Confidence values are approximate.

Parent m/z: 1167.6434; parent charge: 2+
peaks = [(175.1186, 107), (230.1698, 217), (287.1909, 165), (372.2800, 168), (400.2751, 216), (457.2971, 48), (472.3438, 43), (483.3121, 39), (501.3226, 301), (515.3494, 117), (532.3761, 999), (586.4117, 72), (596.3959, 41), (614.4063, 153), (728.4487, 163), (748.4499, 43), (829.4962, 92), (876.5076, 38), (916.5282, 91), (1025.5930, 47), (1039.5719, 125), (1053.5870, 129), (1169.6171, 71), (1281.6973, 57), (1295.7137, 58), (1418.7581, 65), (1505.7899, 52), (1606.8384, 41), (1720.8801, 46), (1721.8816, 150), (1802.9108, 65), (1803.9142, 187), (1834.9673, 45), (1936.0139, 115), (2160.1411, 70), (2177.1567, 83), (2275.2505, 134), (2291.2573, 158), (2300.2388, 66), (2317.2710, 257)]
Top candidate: [+229.1629]-GITINTSHIEYQTDK[+229.1629]R (confident)
Theoretical neutral mass: 2333.2745 Da
Share of listed intensity explained: 72%
Cleavages seen: 13 of 15
Order taken from the database: I9-E10, T13-D14
Identified fragments: 532.3761 y2 | 501.3226 b3 | 230.1698 tag ion | 400.2751 b2 | 372.2800 a2 | 287.1909 b1 | 728.4487 b5 | 614.4063 b4 | 1053.5870 b8 | 1039.5719 y6 | 515.3494 y2-NH3 | 175.1186 y1 | 829.4962 b6 | 916.5282 b7 | 586.4117 a4 | 1418.7581 y9 | 1802.9108 b14 | 1295.7137 b10 | 1281.6973 y8 | 1505.7899 y10 | 1025.5930 a8 | 1720.8801 y12 | 748.4499 y4 | 596.3959 b4-H2O | 1606.8384 y11 | 483.3121 b3-H2O | 876.5076 y5

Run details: Sample: Staphylococcus aureus. Experimental condition: tmt mix: ticagrelor doses and temperatures (2D thermal proteome profiling). Digestion was done with trypsin. Acquired on Q Exactive.